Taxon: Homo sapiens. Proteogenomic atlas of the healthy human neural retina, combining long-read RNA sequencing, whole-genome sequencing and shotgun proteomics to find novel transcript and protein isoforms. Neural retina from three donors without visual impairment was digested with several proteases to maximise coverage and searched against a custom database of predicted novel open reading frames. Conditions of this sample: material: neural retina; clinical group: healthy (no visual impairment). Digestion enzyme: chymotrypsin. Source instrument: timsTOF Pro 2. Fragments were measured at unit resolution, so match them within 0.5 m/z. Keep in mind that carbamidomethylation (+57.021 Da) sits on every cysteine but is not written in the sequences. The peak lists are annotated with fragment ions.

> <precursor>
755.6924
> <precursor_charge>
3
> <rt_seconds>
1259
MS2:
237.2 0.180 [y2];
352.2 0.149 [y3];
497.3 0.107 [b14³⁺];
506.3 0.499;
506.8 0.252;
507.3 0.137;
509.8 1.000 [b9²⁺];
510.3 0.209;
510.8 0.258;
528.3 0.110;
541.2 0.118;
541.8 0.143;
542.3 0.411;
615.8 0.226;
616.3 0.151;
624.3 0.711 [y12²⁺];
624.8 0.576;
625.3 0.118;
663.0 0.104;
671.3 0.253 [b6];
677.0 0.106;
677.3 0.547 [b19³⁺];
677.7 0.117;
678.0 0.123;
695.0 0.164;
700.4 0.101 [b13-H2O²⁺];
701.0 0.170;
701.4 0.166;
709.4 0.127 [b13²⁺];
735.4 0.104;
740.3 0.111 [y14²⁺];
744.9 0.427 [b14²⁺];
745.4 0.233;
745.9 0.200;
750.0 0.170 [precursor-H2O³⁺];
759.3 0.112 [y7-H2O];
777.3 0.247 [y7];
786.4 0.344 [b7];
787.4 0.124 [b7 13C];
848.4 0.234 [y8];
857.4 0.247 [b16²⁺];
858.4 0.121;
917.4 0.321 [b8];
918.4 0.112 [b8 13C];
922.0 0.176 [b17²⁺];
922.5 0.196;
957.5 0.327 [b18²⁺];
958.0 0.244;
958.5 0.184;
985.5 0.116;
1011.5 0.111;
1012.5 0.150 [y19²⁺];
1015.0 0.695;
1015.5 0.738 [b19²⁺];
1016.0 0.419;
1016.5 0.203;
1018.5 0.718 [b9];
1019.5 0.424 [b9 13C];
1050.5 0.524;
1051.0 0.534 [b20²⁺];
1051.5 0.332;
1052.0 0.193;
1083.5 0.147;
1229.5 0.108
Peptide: KLEATQDMTPSSKAPQEADAF (prob. 0.99)
Chemical formula: C96H153N25O36S; Error: -3.4 ppm; Bond coverage: 12 of 20; Taxon: Homo sapiens